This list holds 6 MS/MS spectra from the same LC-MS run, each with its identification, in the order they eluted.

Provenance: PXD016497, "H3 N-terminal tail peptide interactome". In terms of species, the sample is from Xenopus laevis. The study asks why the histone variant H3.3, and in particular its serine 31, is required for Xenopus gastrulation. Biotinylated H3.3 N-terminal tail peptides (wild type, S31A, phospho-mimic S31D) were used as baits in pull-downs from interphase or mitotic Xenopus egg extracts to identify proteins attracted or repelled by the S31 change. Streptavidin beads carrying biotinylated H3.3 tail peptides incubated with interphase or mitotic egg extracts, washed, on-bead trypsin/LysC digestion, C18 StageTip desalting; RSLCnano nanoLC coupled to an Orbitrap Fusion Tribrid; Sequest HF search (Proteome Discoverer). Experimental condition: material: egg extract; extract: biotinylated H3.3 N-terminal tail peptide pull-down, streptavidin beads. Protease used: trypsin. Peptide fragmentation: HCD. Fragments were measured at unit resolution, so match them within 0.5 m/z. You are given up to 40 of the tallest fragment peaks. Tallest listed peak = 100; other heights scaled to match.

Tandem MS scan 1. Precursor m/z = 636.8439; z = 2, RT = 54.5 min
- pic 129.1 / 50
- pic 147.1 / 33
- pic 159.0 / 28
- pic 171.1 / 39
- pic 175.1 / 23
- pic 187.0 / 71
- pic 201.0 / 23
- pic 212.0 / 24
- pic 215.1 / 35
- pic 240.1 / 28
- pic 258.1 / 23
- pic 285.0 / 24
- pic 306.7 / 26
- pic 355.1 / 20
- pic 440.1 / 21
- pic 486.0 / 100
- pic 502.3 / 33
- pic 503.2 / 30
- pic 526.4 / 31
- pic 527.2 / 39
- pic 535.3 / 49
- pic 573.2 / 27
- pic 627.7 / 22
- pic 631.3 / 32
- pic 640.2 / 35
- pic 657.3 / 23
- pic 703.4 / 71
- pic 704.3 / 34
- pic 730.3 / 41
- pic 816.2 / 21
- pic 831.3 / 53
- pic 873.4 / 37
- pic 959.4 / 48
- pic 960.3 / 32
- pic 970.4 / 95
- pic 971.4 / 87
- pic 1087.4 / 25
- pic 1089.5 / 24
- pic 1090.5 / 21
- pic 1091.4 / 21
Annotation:
| m/z | ion |
|---|---|
| 147.1 | y1 |
| 503.2 | y5 |
| 703.4 | y7 |
| 873.4 | y9 |
| 970.4 | y10 |
| 486.0 | y10^2 |
| 657.3 | b7 |
| 129.1 | y1-18 |
| 201.0 | y2-17 |
| 171.1 | b2-18 |
| 285.0 | b3-18 |
| 440.1 | b5-17 |
| 627.7 | precursor-18^2 |
| 704.3 | y7 13C |
Peptide matches:
  STNPGISIGDIAK, probability 98%
Modifications: none
Intensity explained: 40%
Taxon: Xenopus laevis
Order taken from the database: S1-N3, G5-I6, G9-A12

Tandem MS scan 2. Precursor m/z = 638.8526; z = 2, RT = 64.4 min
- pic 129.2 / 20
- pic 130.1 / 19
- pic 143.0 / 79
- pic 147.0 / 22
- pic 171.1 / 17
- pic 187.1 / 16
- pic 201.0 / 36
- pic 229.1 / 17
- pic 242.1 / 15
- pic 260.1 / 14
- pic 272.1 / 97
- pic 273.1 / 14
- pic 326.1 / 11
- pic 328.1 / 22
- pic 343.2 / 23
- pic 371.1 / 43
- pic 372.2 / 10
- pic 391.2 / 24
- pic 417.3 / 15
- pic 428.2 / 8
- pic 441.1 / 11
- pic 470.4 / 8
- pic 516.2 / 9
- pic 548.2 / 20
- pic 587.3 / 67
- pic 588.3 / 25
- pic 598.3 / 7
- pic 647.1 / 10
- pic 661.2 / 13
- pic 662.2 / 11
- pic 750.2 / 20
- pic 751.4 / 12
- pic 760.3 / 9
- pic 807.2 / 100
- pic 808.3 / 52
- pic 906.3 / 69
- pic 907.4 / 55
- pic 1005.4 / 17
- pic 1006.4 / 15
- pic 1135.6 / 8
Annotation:
| m/z | ion |
|---|---|
| 147.0 | y1 |
| 260.1 | y2 |
| 391.2 | y3 |
| 587.3 | y5 |
| 750.2 | y6 |
| 807.2 | y7 |
| 906.3 | y8 |
| 1005.4 | y9 |
| 143.0 | b2 |
| 272.1 | b3 |
| 371.1 | b4 |
| 242.1 | y2-18 |
| 343.2 | a4 |
| 372.2 | b4 13C |
| 588.3 | y5 13C |
| 751.4 | y6 13C |
| 808.3 | y7 13C |
Peptide matches:
  AAEVVGYPVMIK, probability 99%
Modifications: none
Intensity explained: 65%
Order taken from the database: P8-V9

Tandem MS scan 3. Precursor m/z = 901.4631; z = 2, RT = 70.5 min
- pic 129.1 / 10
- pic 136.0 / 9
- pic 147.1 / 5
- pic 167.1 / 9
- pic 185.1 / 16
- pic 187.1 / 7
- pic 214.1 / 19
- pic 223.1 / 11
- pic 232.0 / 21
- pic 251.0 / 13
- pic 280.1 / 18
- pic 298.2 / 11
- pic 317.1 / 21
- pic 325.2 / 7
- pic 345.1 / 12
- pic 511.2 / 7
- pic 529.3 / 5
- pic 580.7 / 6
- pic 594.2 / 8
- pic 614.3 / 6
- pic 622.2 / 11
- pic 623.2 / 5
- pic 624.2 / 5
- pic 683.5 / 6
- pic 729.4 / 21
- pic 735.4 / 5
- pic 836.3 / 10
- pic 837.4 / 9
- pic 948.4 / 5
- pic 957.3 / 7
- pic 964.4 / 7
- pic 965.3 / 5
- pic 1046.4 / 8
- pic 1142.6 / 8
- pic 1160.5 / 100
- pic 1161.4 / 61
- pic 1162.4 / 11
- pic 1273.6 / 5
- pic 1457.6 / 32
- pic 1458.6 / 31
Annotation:
| m/z | ion |
|---|---|
| 622.2 | y6 |
| 735.4 | y7 |
| 836.3 | y8 |
| 964.4 | y9 |
| 1160.5 | y11 |
| 580.7 | y11^2 |
| 1273.6 | y12 |
| 1457.6 | y14 |
| 729.4 | y14^2 |
| 232.0 | b3 |
| 345.1 | b4 |
| 529.3 | b6 |
| 129.1 | y1-18 |
| 187.1 | y2-17 |
| 1046.4 | y10-17 |
| 1142.6 | y11-18 |
| 214.1 | b3-18 |
| 511.2 | b6-18 |
| 624.2 | b7-18 |
| 948.4 | b10-18 |
| 317.1 | a4 |
| 614.3 | a7 |
| 623.2 | y6 13C |
| 965.3 | y9 13C |
| 1161.4 | y11 13C |
| 1458.6 | y14 13C |
Peptide matches:
  SSGLPSIPVQTISSEDGK, probability 99%
Modifications: none
Intensity explained: 75%
Taxon: Xenopus laevis
Order taken from the database: S1-G3, P5-S6, P8-V9, S13-K18

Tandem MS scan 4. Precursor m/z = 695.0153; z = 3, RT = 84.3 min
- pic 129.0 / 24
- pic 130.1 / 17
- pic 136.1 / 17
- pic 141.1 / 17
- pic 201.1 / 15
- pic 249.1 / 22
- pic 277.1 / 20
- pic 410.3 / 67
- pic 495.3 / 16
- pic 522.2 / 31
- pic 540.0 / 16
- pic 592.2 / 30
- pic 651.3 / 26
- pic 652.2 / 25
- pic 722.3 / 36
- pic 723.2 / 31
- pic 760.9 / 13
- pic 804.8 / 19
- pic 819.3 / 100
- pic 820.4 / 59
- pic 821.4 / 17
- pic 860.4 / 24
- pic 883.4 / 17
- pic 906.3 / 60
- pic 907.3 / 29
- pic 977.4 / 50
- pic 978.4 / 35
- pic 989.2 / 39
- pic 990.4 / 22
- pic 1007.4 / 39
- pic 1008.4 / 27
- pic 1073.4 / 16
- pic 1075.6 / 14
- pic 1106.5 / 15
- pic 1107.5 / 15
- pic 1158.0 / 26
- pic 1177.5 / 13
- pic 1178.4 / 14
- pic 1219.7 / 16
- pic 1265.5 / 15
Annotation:
| m/z | ion |
|---|---|
| 522.2 | y4 |
| 651.3 | y5 |
| 722.3 | y6 |
| 819.3 | y7 |
| 410.3 | y7^2 |
| 977.4 | y9 |
| 1007.4 | b8 |
| 1106.5 | b9 |
| 906.3 | b7 or y8 |
| 1177.5 | b10 or y11 |
| 820.4 | y7 13C |
| 978.4 | y9 13C |
| 1008.4 | b8 13C |
Peptide matches:
  MDLQRDFTVASPAEFVTR, probability 90%
Modifications: none
Intensity explained: 51%
Taxon: Xenopus laevis
Order taken from the database: M1-T8, A10-S11, F15-R18

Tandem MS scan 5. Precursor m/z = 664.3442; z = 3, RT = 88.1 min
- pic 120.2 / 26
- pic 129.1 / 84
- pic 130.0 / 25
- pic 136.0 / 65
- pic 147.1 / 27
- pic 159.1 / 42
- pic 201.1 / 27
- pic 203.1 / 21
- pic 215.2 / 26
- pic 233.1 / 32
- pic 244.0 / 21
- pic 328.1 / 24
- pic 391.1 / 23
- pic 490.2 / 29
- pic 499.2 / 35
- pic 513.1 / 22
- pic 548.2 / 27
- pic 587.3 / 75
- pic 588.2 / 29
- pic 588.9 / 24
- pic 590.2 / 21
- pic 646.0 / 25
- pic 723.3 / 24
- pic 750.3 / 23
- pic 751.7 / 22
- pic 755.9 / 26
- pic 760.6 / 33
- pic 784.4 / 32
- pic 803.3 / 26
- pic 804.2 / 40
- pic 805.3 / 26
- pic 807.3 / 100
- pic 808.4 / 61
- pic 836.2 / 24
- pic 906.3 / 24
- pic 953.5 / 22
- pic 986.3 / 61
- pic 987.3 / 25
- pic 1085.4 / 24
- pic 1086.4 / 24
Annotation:
| m/z | ion |
|---|---|
| 147.1 | y1 |
| 391.1 | y3 |
| 490.2 | y4 |
| 587.3 | y5 |
| 750.3 | y6 |
| 807.3 | y7 |
| 906.3 | y8 |
| 986.3 | b10 |
| 1085.4 | b11 |
| 751.7 | b15^2 |
| 129.1 | y1-18 |
| 159.1 | a2 |
| 136.0 | Imm-Y |
| 588.2 | y5 13C |
| 808.4 | y7 13C |
| 987.3 | b10 13C |
Peptide matches:
  DADDGLKAAEVVGYPVMIK, probability 90%
Modifications: none
Intensity explained: 53%
Taxon: Xenopus laevis
Order taken from the database: D1-E10, M17-I18

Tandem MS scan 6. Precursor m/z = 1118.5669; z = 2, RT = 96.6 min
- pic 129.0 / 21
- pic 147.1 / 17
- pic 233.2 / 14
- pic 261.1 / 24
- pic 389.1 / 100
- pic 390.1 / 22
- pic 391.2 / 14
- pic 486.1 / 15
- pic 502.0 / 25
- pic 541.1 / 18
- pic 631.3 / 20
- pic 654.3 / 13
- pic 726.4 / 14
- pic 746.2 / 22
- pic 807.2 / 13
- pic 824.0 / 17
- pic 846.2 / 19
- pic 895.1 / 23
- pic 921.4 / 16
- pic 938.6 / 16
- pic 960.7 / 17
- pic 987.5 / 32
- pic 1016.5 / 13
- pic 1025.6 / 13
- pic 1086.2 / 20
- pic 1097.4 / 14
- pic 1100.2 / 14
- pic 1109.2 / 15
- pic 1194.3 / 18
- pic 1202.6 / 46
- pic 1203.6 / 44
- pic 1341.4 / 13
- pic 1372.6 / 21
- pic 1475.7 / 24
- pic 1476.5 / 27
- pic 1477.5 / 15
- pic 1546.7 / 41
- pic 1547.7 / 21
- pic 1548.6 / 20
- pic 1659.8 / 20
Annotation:
| m/z | ion |
|---|---|
| 147.1 | y1 |
| 631.3 | y6 |
| 746.2 | y7 |
| 987.5 | y10 |
| 1202.6 | y12 |
| 1372.6 | y14 |
| 1475.7 | y15 |
| 1546.7 | y16 |
| 1659.8 | y17 |
| 921.4 | b9 |
| 129.0 | y1-18 |
| 846.2 | b8-18 |
| 1016.5 | b10-18 |
| 1476.5 | y15 13C |
| 1547.7 | y16 13C |
Peptide matches:
  STPYQIACGISQGLADNTVVAK, probability 90%
Modifications: none
Intensity explained: 40%
Order taken from the database: S1-Q5, S11-Q12, G13-A15, N17-A21